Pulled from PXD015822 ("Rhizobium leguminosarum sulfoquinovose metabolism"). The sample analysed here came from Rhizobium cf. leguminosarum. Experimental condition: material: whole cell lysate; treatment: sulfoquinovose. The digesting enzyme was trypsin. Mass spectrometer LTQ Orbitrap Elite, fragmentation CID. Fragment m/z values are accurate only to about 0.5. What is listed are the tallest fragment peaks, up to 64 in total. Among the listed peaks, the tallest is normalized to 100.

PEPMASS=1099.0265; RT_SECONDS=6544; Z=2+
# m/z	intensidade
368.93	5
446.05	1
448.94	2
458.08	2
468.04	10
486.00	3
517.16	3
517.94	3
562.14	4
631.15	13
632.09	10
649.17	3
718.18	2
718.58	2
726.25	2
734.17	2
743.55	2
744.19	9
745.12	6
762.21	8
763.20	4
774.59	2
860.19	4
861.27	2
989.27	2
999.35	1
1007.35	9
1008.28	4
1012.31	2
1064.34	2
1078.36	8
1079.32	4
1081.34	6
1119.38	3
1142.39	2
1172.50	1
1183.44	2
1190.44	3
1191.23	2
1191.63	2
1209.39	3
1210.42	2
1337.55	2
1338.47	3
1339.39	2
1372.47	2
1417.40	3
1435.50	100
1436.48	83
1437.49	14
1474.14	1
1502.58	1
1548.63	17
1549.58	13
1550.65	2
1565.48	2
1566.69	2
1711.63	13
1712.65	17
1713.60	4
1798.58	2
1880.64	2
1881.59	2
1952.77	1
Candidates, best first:
1) SIDAVYLPEMAFDLDAEAAR, probability 0.99
Modified residues: none | Molecular formula: C97H149N23O33S | Precursor error: -1.1 ppm | Explained intensity: 81% | Order not shown by the fragments: S1-V5, D13-L14, E17-R20
Peak labels: 446.05 -> y4 | 517.16 -> y5 +A | 860.19 -> y8 +DLD | 1007.35 -> y9 +F | 1078.36 -> y10 +A | 1209.39 -> y11 +M | 1338.47 -> y12 +E | 1435.50 -> y13 +P | 1548.63 -> y14 +L | 1711.63 -> y15 +Y | 486.00 -> b5 | 649.17 -> b6 +Y | 762.21 -> b7 +L | 1119.38 -> b10 +PEM | 1190.44 -> b11 +A | 1337.55 -> b12 +F | 1565.48 -> b14 +DL | 989.27 -> y9-18 | 1417.40 -> y13-18 | 368.93 -> b4-18 | 468.04 -> b5-18 | 631.15 -> b6-18 | 744.19 -> b7-18 | 734.17 -> a7 | 763.20 -> b7 iso1 | 861.27 -> y8 iso1 | 1008.28 -> y9 iso1 | 1079.32 -> y10 iso1 | 1210.42 -> y11 iso1 | 1339.39 -> y12 iso1 | 1436.48 -> y13 iso1 | 1549.58 -> y14 iso1 | 1712.65 -> y15 iso1